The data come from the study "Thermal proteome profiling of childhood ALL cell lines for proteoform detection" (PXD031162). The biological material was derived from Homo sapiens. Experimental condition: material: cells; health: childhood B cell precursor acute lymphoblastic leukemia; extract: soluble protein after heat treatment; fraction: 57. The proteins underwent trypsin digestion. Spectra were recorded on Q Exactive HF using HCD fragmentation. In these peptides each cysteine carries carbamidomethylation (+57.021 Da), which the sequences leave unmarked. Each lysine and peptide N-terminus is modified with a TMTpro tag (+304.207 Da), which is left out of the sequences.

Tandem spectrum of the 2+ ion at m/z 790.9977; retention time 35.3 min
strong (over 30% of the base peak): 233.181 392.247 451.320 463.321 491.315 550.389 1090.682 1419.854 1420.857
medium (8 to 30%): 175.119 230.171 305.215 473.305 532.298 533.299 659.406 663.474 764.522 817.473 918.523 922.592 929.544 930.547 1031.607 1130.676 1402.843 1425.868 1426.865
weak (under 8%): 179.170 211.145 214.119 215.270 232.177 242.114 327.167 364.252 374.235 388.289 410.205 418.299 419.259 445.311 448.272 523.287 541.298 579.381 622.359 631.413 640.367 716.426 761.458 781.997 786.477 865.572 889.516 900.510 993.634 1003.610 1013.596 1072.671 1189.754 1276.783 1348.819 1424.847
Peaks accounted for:
- intact tag, 305.215
- int. PAGT, 327.167
- a1, 364.252
- b1, 392.247
- y1, 451.320
- a2, 463.321
- b2-H2O, 473.305
- b2, 491.315
- int. PAGTTI, 541.298
- y2, 550.389
- a4, 631.413
- b4, 659.406
- y3, 663.474
- b5, 716.426
- y4, 764.522
- p-H2O++, 781.997
- b6, 817.473
- y5, 865.572
- b7-H2O, 900.510
- b7, 918.523
- y6, 922.592
- y7, 993.634
- a8, 1003.610
- b8-H2O, 1013.596
- b8, 1031.607
- y8-H2O, 1072.671
- y8, 1090.682
- b9, 1130.676
- y9, 1189.754
Best hit: SVPAGTTIVK (high)
Monoisotopic mass: 1579.9794 Da; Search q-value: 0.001; Protein: Host cell factor 1 (HCFC1, P51610); Organism: Homo sapiens; Neutral mass: 1579.981 Da; Termini: one end was not made by the enzyme; Residues the ladder does not order: none